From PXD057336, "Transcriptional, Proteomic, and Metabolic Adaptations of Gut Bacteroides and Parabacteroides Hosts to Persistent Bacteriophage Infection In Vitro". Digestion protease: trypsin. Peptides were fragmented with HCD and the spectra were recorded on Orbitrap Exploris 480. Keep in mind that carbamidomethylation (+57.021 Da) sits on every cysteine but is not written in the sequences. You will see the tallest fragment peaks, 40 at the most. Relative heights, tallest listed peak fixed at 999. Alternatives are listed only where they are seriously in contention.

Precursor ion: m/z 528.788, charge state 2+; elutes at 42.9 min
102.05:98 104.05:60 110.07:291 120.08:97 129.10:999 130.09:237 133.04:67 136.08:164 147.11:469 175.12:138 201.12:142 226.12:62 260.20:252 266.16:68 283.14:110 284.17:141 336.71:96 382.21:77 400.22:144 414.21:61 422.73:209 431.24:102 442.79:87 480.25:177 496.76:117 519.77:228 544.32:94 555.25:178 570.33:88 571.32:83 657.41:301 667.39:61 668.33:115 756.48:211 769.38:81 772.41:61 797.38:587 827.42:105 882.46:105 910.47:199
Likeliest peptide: RPDADLELK
How sure: high, 99%
Modifications: none
Elemental formula: C45H77N13O16
Theoretical neutral mass: 1055.5611 Da
Intensity explained: 48%
Cleavages seen: 4 of 8
Fragment ions: 147.11 y1, 260.20 y2, 555.25 b5, 668.33 b6, 797.38 b7, 910.47 b8, 129.10 y1-H2O, 130.09 y1-NH3, 882.46 y8-H2O, 769.38 a7, 102.05 Imm-E
Probably co-isolated: GDKVLIFHK (2+), giving 284.17 y2, 400.22 b4, 431.24 y3, 544.32 y4, 657.41 y5, 756.48 y6